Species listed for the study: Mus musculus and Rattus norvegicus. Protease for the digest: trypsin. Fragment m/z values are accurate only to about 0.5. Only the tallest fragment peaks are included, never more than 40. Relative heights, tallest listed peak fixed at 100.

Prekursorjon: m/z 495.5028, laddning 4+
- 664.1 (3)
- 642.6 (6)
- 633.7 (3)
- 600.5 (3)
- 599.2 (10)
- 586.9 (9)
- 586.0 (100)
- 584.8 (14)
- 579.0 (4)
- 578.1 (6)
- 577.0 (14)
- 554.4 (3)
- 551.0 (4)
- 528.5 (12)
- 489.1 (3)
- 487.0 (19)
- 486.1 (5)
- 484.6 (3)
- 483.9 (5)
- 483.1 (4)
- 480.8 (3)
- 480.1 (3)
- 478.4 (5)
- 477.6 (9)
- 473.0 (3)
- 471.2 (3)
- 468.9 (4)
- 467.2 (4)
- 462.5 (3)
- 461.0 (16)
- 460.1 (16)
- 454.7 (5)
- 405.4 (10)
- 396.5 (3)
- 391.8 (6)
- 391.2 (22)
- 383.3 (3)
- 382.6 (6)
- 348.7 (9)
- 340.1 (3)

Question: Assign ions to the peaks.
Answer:
528.5 → y_9²⁺
586.0 → y_10²⁺ +D
391.2 → y_10³⁺
584.8 → y_15³⁺
599.2 → b_5
348.7 → b_6²⁺ +P
405.4 → b_7²⁺ +I

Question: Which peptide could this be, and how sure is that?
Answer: NIKDQPIDTGNHDEVKR
Reliability: 99%

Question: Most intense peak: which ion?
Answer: The peak at m/z 586.0 is assigned to y_10²⁺, which represents the last 10 residues (DTGNHDEVKR), charge 2+.

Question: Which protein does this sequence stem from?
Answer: Spectrin repeat containing nuclear envelope protein 1 (Syne1, A0ABK0LEP2, Rattus norvegicus), residues 1139 to 1155; number of other genes with the same peptide: 2.

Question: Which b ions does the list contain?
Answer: b5, b6 and b7.